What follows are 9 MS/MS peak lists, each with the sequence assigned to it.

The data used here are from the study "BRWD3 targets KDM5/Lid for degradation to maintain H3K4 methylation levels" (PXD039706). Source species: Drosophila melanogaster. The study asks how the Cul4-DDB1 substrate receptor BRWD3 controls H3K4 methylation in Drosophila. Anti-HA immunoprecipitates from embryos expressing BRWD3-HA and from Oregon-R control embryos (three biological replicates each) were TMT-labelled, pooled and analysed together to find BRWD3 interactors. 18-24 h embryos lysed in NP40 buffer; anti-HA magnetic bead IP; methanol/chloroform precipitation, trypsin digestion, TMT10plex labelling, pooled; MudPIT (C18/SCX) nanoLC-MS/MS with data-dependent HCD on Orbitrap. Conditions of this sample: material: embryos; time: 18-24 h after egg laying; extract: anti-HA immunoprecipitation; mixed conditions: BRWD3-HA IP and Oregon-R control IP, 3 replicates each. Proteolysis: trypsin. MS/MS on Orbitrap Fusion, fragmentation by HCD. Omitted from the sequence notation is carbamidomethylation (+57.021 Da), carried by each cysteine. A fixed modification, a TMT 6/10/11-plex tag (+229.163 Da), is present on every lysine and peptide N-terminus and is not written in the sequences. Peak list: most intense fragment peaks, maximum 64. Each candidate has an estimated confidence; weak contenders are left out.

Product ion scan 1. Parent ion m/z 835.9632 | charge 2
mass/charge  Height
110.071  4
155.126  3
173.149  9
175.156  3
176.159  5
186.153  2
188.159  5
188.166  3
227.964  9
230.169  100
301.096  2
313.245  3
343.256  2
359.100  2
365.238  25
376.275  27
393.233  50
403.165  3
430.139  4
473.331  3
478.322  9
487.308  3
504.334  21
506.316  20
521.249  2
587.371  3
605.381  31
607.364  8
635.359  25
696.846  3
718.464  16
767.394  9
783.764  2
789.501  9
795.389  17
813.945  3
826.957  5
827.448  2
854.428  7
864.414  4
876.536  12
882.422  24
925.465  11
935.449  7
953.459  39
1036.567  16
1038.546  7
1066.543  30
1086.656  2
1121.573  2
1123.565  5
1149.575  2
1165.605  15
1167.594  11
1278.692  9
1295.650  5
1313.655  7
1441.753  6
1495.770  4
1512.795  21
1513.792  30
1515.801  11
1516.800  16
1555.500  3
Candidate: YLECSALTQK, high, 99%
Bonds covered: 9 of 9
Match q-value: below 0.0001
What each peak is:
| m/z | ion |
|---|---|
| 230.169 | intact tag |
| 393.233 | b1 |
| 953.459 | b6 |
| 605.381 | y3 |
| 1066.543 | b7 |
| 376.275 | y1 |
| 365.238 | a1 |
| 635.359 | b3 |
| 882.422 | b5 |
| 504.334 | y2 |
| 506.316 | b2 |
| 795.389 | b4 |
| 718.464 | y4 |
| 1036.567 | y7 |
| 1165.605 | y8 |
| 876.536 | y6 |
| 925.465 | a6 |
| 1167.594 | b8 |
| 789.501 | y5 |
| 478.322 | a2 |
| 767.394 | a4 |
| 1278.692 | y9 |
| 607.364 | a3 |
| 935.449 | b6-H2O |
| 1038.546 | a7 |
| 854.428 | a5 |
| 826.957 | p-H2O++ |
| 1295.650 | b9 |
| 864.414 | b5-H2O |
| 487.308 | y2-NH3 |
| 403.165 | internal-LEC |
| 587.371 | y3-H2O |
| 1149.575 | b8-H2O |
| 827.448 | p-NH3++ |

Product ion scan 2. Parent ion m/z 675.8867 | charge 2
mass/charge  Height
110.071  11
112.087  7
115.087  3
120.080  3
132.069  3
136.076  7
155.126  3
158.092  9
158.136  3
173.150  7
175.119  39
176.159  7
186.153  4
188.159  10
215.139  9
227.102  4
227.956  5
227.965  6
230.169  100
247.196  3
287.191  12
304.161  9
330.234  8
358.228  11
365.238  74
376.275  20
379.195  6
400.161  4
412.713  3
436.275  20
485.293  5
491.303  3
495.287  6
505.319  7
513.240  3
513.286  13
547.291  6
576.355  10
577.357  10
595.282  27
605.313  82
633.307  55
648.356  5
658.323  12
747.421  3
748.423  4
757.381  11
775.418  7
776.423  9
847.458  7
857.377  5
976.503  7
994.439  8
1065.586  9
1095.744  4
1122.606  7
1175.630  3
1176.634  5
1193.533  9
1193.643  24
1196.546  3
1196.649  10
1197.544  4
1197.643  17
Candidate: GPEYVAEK, fairly high, 90%
Bonds covered: 5 of 7
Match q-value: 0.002
From protein: UV excision repair protein RAD23 (Rad23, Q9XZE0)
Protein's organism: Drosophila melanogaster
What each peak is:
| m/z | ion |
|---|---|
| 230.169 | intact tag |
| 376.275 | y1 |
| 513.286 | b3 |
| 287.191 | b1 |
| 576.355 | y3 |
| 775.418 | b5 |
| 136.076 | immonium Y |
| 505.319 | y2 |
| 485.293 | a3 |
| 747.421 | a5 |

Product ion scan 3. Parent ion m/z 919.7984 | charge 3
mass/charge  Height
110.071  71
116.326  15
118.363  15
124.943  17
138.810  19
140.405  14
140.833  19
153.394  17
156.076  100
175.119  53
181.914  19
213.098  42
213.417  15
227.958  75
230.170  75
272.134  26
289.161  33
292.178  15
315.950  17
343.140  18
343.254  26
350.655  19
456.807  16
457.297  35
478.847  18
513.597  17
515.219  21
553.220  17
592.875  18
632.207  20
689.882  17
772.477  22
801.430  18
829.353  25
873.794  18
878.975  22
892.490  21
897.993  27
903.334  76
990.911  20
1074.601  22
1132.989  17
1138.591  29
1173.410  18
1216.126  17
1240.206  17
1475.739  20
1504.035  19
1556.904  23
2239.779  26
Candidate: LNITTTSNGNNDKEQADVGNGH, fairly high, 90%
Bonds covered: 7 of 21
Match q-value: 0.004
From protein: Jabba, isoform B (Jabba, Q7K1Q6)
Protein's organism: Drosophila melanogaster
What each peak is:
| m/z | ion |
|---|---|
| 156.076 | y1 |
| 230.170 | intact tag |
| 110.071 | immonium H |
| 213.098 | y2 |
| 457.297 | b2 |
| 343.254 | b1 |
| 1074.601 | b8 |
| 772.477 | b5 |
| 1216.126 | b19++ |

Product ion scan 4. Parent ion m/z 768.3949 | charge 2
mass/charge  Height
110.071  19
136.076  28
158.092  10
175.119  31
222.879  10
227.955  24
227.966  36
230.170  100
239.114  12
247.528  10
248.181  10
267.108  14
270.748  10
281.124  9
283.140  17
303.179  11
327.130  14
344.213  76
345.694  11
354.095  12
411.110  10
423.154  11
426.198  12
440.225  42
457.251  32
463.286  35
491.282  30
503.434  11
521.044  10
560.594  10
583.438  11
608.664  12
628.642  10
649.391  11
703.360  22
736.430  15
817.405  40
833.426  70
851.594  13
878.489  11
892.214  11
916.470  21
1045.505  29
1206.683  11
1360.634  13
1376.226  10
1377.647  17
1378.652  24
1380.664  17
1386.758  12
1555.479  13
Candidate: NFPDNVYPGQR, high, 99%
Bonds covered: 8 of 10
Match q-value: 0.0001
From protein: GILT-like protein 1 (GILT1, Q95RA9)
Protein's organism: Drosophila melanogaster
What each peak is:
| m/z | ion |
|---|---|
| 230.170 | intact tag |
| 344.213 | b1 |
| 833.426 | y7 |
| 440.225 | y4-NH3 |
| 817.405 | b5 |
| 463.286 | a2 |
| 457.251 | y4 |
| 175.119 | y1 |
| 491.282 | b2 |
| 1045.505 | y9 |
| 136.076 | immonium Y |
| 703.360 | b4 |
| 916.470 | b6 |
| 283.140 | internal-PGQ |
| 327.130 | internal-PDN |
| 426.198 | internal-PDNV |
| 303.179 | y2 |
| 158.092 | y1-NH3 |

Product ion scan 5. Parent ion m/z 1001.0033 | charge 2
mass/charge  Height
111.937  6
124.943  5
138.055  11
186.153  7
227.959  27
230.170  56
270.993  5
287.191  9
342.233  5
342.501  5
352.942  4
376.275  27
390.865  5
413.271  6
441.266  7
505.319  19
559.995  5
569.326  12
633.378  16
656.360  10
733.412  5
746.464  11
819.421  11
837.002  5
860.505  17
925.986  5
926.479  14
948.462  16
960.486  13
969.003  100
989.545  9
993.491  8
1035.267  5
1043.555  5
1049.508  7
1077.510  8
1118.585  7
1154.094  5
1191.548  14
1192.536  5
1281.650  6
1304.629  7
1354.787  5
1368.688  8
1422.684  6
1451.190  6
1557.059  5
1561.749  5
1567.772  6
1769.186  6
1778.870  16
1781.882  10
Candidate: GM(+15.99)AQSYEENLQEK, high, 99%
Bonds covered: 11 of 12
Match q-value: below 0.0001
What each peak is:
| m/z | ion |
|---|---|
| 969.003 | p-CH4SO++ |
| 230.170 | intact tag |
| 376.275 | y1 |
| 505.319 | y2 |
| 860.505 | y5 |
| 948.462 | b7-CH4SO |
| 633.378 | y3 |
| 1191.548 | b9-CH4SO |
| 569.326 | b4-CH4SO |
| 819.421 | b6-CH4SO |
| 746.464 | y4 |
| 656.360 | b5-CH4SO |
| 287.191 | b1 |
| 989.545 | y6 |
| 1077.510 | b8-CH4SO |
| 1368.688 | y9 |
| 1304.629 | b10-CH4SO |
| 1118.585 | y7 |
| 441.266 | b3-CH4SO |
| 1567.772 | y11 |
| 1281.650 | y8 |

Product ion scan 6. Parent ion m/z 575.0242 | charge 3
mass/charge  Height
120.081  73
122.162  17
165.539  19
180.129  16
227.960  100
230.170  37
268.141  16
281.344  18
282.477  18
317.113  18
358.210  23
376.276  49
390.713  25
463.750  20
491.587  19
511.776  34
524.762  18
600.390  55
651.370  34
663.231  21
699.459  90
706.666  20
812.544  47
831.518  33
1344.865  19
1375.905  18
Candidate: IVSAVLLFGSMK, fairly high, 90%
Bonds covered: 5 of 11
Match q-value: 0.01
What each peak is:
| m/z | ion |
|---|---|
| 699.459 | b5 |
| 120.081 | immonium F |
| 600.390 | b4 |
| 376.276 | y1 |
| 812.544 | b6 |
| 230.170 | intact tag |
| 651.370 | y4 |
| 390.713 | y5-H2O++ |
| 180.129 | y1-NH3++ |

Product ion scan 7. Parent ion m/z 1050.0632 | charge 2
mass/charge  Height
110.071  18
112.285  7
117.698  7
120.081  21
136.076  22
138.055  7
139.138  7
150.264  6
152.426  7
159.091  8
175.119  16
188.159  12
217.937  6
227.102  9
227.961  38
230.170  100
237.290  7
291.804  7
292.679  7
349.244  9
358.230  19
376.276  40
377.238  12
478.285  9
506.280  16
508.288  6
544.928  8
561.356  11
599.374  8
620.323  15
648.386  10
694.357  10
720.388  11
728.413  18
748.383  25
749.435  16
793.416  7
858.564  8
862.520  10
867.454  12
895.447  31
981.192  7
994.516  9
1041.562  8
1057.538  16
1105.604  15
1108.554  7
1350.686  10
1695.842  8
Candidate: FENQFVNEITSGQK, high, 99%
Bonds covered: 12 of 13
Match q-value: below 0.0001
What each peak is:
| m/z | ion |
|---|---|
| 230.170 | intact tag |
| 376.276 | y1 |
| 895.447 | b5 |
| 748.383 | b4 |
| 120.081 | immonium F |
| 749.435 | y5 |
| 506.280 | b2 |
| 1105.604 | y8 |
| 620.323 | b3 |
| 377.238 | b1 |
| 867.454 | a5 |
| 720.388 | a4 |
| 561.356 | y3 |
| 1350.686 | b9 |
| 648.386 | y4 |
| 862.520 | y6 |
| 994.516 | b6 |
| 349.244 | a1 |
| 478.285 | a2 |
| 1108.554 | b7 |

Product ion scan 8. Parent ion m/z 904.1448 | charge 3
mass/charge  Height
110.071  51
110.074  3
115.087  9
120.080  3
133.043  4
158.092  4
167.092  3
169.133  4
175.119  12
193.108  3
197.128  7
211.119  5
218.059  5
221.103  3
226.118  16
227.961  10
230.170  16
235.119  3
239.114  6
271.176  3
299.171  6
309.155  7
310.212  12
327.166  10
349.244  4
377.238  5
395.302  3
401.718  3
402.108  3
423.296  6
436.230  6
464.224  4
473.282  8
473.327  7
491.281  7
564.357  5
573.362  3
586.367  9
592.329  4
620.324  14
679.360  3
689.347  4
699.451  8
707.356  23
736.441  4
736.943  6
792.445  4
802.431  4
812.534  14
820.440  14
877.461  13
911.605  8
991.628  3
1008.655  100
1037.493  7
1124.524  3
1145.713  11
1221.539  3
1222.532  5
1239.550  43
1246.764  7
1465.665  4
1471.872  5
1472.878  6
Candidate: FNESLGCSDPQTHPVLIIGQLR, high, 99%
Bonds covered: 18 of 21
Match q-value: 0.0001
From protein: Granny smith, isoform F (grsm, A0A0C4FEI8)
Protein's organism: Drosophila melanogaster
What each peak is:
| m/z | ion |
|---|---|
| 1008.655 | y9 |
| 110.071 | immonium H |
| 1239.550 | b9 |
| 707.356 | b4 |
| 230.170 | intact tag |
| 226.118 | internal-PQ |
| 812.534 | y7 |
| 820.440 | b5 |
| 620.324 | b3 |
| 877.461 | b6 |
| 310.212 | internal-PVL |
| 175.119 | y1 |
| 1145.713 | y10 |
| 327.166 | internal-PQT |
| 586.367 | y5 |
| 473.282 | y4 |
| 911.605 | y8 |
| 699.451 | y6 |
| 1246.764 | y11 |
| 491.281 | b2 |
| 309.155 | internal-PQT-H2O |
| 197.128 | internal-PV |
| 1037.493 | b7 |
| 239.114 | internal-TH |
| 1472.878 | y13 isotope |
| 299.171 | internal-IGQ |
| 423.296 | internal-PVLI |
| 736.943 | y13++ isotope |
| 211.119 | internal-TH-CO |
| 1471.872 | y13 |
| 377.238 | b1 |
| 218.059 | internal-GC |
| 1222.532 | b9-NH3 |
| 689.347 | b4-H2O |
| 592.329 | a3 |
| 169.133 | internal-PV-CO |
| 792.445 | a5 |
| 133.043 | immonium C(cam) |
| 464.224 | internal-PQTH |
| 802.431 | b5-H2O |
| 736.441 | y13++ |
| 158.092 | y1-NH3 |
| 349.244 | a1 |
| 221.103 | internal-TH-H2O |
| 991.628 | y9-NH3 |
| 235.119 | internal-HP |
| 1221.539 | b9-H2O |
| 1124.524 | b8 |
| 120.080 | immonium F |
| 679.360 | a4 |
| 271.176 | y2-NH3 |
| 573.362 | y10++ |

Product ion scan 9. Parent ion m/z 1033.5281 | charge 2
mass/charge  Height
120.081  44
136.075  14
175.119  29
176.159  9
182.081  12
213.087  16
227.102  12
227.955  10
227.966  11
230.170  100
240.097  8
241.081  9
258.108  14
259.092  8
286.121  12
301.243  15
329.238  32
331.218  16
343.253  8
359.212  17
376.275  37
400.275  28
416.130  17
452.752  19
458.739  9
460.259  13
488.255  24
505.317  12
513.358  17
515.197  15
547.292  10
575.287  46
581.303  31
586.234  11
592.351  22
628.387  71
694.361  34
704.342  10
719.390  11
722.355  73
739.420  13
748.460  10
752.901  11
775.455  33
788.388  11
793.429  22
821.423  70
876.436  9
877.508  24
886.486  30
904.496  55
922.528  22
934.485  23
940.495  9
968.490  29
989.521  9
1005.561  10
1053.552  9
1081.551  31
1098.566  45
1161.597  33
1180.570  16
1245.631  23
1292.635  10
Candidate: EESFVFPDFFSEK, high, 99%
Bonds covered: 11 of 12
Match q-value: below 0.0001
From protein: Large ribosomal subunit protein uL23m (mRpL23, Q9W021)
Protein's organism: Drosophila melanogaster
What each peak is:
| m/z | ion |
|---|---|
| 230.170 | intact tag |
| 722.355 | b4 |
| 821.423 | b5 |
| 575.287 | b3 |
| 1098.566 | y7 |
| 120.081 | immonium F |
| 376.275 | y1 |
| 694.361 | a4 |
| 886.486 | y5 |
| 968.490 | b6 |
| 488.255 | b2 |
| 1245.631 | y8 |
| 793.429 | a5 |
| 592.351 | y3 |
| 359.212 | b1 |
| 1180.570 | b8 |
| 331.218 | a1 |
| 739.420 | y4 |
| 460.259 | a2 |
| 505.317 | y2 |
| 704.342 | b4-H2O |
| 547.292 | a3 |
| 940.495 | a6 |